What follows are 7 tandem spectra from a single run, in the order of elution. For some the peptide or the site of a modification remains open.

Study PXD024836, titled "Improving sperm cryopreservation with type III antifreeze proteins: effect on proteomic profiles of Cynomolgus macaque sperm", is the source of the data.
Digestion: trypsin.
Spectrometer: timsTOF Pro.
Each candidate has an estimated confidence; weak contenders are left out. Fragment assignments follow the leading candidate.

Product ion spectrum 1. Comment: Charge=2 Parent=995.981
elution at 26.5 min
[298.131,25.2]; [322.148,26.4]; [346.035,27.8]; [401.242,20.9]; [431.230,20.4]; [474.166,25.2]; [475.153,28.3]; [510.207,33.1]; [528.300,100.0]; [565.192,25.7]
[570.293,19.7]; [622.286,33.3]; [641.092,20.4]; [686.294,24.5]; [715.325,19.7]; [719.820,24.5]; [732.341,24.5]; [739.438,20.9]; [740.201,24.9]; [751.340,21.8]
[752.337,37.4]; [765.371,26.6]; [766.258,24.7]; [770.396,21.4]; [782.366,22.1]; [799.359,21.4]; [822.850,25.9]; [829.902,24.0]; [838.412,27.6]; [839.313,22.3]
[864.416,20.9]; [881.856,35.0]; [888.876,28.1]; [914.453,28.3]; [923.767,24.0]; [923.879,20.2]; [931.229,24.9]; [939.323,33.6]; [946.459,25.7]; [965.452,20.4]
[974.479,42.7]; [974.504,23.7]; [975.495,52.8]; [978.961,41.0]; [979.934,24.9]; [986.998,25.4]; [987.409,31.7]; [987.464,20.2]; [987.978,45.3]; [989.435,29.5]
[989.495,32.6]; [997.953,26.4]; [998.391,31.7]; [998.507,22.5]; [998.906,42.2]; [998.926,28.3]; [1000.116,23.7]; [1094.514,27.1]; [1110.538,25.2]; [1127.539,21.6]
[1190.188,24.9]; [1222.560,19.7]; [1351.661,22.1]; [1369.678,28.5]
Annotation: nothing assigned
Proposed sequence: none found
Neutral mass: 1989.947 Da

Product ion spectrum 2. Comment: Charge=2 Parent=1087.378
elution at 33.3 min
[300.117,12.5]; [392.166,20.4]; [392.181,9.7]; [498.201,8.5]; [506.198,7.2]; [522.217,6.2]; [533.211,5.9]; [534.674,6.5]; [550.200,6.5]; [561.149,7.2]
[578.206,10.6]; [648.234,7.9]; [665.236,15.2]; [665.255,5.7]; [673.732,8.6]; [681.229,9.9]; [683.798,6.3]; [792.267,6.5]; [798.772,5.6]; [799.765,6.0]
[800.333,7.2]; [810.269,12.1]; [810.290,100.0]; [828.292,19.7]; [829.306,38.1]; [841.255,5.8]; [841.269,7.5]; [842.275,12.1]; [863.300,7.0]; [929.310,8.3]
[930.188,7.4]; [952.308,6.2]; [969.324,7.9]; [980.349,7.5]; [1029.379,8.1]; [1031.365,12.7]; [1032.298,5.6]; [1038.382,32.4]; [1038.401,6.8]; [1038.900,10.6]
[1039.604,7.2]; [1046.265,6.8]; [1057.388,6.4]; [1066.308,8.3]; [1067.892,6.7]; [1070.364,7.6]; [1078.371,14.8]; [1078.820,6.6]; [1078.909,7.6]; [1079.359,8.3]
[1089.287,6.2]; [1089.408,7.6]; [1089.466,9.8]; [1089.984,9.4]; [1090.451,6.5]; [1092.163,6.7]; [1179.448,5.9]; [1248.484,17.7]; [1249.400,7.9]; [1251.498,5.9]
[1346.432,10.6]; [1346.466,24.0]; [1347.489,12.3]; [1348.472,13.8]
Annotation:
  300.12 b3-H2O
  392.17 y3
  506.20 int(PS(ph)LQ)
  578.21 b5
  665.24 b6
  673.73 y10++
  681.23 y5
  798.77 y12++
  810.29 b7-H2O
  828.29 b7
  841.27 y6
  863.30 y13++
  952.31 y7-NH3
  969.32 y7
  1038.40 precursor-H3PO4++
  1038.90 precursor-H3PO4++ iso1
  1078.37 precursor-H2O++
  1248.48 y10-H3PO4
  1249.40 y9
  1346.47 y10
Proposed sequence: DTTMESYPS(ph)LQC(cam)C(cam)EGC(cam)R [0.95]
PTMs: phosphorylation on S9, carbamidomethylation on C12, carbamidomethylation on C13 and carbamidomethylation on C16
Theoretical neutral mass: 2172.7622 Da
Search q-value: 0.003
Neutral mass: 2172.741 Da

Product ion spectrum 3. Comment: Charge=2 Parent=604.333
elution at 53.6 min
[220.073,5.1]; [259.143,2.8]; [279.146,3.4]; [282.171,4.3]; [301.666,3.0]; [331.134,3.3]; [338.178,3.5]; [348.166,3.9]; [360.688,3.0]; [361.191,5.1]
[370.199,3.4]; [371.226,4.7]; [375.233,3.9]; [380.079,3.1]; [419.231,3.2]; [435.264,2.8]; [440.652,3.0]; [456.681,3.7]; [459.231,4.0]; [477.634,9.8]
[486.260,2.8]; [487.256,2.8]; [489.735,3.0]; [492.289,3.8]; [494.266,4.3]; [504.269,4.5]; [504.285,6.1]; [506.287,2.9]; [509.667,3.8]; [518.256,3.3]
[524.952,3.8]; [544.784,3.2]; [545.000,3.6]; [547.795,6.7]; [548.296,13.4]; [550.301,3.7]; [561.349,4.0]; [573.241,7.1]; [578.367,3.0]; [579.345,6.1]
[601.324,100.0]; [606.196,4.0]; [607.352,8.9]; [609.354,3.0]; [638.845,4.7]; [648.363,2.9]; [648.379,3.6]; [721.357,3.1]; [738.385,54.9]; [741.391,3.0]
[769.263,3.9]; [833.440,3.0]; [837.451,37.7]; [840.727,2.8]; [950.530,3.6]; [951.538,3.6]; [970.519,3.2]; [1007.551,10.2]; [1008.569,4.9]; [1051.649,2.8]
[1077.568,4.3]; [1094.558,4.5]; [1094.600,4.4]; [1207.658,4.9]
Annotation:
  360.69 y6-H2O++
  361.19 y6-NH3++
  371.23 b4
  375.23 y3
  419.23 y7++
  486.26 y4-H2O
  487.26 y4-NH3
  504.29 y4
  547.80 y10++
  601.32 y5
  607.35 b6
  721.36 y6-NH3
  738.39 y6
  833.44 b8
  837.45 y7
  950.53 y8
  951.54 y8 iso1
  1007.55 y9
  1077.57 y10-NH3
  1094.60 y10
Proposed sequence: LSGIVHPELSR [0.50] / LSGLVHPELSR [0.50]
These differ only by I and L, which have the same mass.
Neutral mass: 1206.651 Da

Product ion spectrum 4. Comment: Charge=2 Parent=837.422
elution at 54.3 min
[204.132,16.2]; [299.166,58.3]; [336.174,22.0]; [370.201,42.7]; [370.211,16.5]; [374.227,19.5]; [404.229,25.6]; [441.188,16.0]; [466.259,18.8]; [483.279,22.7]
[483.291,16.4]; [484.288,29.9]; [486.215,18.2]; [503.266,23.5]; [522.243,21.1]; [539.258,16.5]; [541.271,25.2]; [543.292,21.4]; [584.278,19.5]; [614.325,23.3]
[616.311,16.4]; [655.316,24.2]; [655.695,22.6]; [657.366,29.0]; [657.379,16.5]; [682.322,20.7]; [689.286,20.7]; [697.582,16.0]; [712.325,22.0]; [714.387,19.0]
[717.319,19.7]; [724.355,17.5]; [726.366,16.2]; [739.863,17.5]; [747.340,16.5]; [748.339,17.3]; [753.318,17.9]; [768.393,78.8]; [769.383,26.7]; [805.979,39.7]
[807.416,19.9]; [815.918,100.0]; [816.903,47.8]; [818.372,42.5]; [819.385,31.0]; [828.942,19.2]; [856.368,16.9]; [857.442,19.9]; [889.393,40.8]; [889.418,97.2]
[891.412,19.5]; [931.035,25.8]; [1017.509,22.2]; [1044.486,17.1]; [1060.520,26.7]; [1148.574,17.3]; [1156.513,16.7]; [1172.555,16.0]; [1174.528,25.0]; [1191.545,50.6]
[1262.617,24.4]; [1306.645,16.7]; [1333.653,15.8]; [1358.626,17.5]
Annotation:
  204.13 y2
  299.17 b3
  370.21 b4
  466.26 b5-NH3
  483.29 b5
  522.24 y10-NH3++
  614.33 b6
  747.34 y7
  768.39 b7-NH3
  818.37 y8
  889.42 y9
  1060.52 y10
  1174.53 y11-NH3
  1191.55 y11
  1358.63 y13-NH3
Proposed sequence: IANAIMK(carb)AADEVAEGK [0.40]
Neutral mass: 1672.829 Da

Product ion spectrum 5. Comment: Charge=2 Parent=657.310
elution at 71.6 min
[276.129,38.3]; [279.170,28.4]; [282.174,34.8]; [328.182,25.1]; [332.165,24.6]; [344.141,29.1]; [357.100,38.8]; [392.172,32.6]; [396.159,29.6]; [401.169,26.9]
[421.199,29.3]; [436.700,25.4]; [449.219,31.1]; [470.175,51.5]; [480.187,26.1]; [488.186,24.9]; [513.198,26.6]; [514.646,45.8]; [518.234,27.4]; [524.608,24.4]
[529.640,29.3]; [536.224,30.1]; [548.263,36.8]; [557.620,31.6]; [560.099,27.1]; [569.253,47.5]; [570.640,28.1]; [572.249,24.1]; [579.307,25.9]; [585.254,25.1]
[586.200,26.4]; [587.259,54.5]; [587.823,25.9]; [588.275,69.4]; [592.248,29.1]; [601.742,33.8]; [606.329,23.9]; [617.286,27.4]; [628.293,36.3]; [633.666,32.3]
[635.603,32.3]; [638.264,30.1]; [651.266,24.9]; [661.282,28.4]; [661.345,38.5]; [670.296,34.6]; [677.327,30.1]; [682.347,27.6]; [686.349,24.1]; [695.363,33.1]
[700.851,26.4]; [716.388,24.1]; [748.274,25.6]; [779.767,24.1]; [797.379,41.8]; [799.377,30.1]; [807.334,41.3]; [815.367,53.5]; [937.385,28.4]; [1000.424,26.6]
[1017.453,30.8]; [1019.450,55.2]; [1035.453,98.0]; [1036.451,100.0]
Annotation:
  279.17 y2
  328.18 b3
  569.25 b6-H2O
  587.26 b6
  815.37 b8
  1035.45 b10
  1036.45 b10 iso1
Proposed sequence: VLDDGSIDYGIF [0.70]
Neutral mass: 1312.605 Da

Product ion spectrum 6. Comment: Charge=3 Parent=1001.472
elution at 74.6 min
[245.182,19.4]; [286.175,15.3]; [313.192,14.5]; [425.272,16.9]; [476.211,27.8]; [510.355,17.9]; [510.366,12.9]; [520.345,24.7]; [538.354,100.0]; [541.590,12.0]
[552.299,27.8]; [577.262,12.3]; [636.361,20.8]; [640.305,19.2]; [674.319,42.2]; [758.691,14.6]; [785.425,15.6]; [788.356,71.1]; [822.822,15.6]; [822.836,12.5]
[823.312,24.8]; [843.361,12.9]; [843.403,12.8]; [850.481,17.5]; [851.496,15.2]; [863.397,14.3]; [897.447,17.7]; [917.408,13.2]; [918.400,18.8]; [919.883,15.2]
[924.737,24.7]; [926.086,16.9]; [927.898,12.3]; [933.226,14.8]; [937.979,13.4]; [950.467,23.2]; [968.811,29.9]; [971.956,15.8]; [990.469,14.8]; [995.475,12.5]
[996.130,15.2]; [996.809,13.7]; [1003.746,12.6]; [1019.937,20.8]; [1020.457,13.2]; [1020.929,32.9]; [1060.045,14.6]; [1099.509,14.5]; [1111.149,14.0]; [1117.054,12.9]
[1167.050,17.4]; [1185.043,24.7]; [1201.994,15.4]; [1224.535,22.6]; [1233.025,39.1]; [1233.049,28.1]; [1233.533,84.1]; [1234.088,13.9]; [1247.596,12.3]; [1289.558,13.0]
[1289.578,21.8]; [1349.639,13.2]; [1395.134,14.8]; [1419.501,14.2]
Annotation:
  425.27 b4
  476.21 y3
  520.35 b5-H2O
  538.35 b5
  577.26 y4
  636.36 int(PLLPSQ)
  674.32 y5
  788.36 y6
  822.84 y13++
  850.48 b8
  917.41 y7
  927.90 y15++
  968.81 precursor-H3PO4+++
  995.48 precursor-H2O+++
  1019.94 y17++
  1099.51 y9-H3PO4
  1224.54 y21-NH3++
  1233.05 y21++
  1289.58 y22++
Proposed sequence: ITPLLPSQNPSPLQTSMS(ph)LENPTWDR [0.80] / ITPLLPSQNPSPLQT(ph)SMSLENPTWDR [0.05] / ITPLLPSQNPSPLQTS(ph)MSLENPTWDR [0.05]
Same sequence; the site is what is uncertain.
Neutral mass: 3001.394 Da

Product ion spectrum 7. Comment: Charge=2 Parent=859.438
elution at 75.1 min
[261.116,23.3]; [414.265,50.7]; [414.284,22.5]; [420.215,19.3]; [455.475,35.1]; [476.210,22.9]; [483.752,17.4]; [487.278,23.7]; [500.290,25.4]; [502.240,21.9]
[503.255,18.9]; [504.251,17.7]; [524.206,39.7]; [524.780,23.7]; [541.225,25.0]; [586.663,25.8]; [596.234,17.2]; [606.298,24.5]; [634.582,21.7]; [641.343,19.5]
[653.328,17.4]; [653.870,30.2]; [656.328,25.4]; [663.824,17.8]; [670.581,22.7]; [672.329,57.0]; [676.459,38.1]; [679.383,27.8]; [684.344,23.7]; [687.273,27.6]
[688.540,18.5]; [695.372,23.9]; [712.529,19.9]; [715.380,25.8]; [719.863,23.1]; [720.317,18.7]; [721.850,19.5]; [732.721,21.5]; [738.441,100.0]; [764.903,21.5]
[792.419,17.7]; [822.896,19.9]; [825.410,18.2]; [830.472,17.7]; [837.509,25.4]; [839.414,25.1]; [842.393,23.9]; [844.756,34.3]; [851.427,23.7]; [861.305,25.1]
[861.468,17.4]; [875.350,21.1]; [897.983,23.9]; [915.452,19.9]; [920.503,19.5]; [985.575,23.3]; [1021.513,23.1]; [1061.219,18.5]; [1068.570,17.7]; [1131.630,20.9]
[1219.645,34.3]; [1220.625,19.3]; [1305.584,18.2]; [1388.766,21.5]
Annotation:
  414.27 y4
  738.44 y7
  837.51 y8
Proposed sequence: ENDN(deam)LFFVNPIPLGK [0.20] / EN(deam)DNLFFVNPIPLGK [0.05]
Same sequence; the site is what is uncertain.
Neutral mass: 1716.861 Da